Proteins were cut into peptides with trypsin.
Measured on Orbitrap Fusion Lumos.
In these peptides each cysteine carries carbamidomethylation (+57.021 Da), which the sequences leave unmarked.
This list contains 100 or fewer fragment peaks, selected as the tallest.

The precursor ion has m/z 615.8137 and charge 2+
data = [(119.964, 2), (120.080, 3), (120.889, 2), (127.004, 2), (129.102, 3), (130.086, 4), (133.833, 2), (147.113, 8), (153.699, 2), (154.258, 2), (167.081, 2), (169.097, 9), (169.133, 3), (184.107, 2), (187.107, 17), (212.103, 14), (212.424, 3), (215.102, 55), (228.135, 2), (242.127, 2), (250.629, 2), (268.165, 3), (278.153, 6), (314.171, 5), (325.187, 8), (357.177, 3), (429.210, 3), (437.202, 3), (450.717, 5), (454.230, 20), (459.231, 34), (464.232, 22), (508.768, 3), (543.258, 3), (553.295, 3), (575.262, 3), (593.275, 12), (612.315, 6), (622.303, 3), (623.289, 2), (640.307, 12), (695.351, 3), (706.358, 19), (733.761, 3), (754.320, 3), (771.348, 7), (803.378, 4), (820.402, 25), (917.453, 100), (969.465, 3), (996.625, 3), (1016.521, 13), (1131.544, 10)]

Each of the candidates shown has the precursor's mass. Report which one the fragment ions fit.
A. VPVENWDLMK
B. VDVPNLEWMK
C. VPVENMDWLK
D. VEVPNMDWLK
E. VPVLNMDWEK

Candidate B. How many b and y ions match? 3 for A, 13 for B, 2 for C, 2 for D and 2 for E.

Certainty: 99%
Identified fragments:
129.102,y1-18
130.086,y1-17
147.113,y1
184.107,internal PN-28
187.107,a2
212.103,internal PN
215.102,b2
228.135,internal NL
278.153,y2
314.171,b3
325.187,internal PNL
357.177,internal NLE
429.210,internal LEW
450.717,y7-17^2+
454.230,internal PNLE
459.231,y7^2+
464.232,y3
508.768,y8^2+
543.258,internal NLEW
575.262,y4-18
593.275,y4
640.307,internal PNLEW
706.358,y5
771.348,internal PNLEWM
803.378,y6-17
820.402,y6
917.453,y7
1016.521,y8
1131.544,y9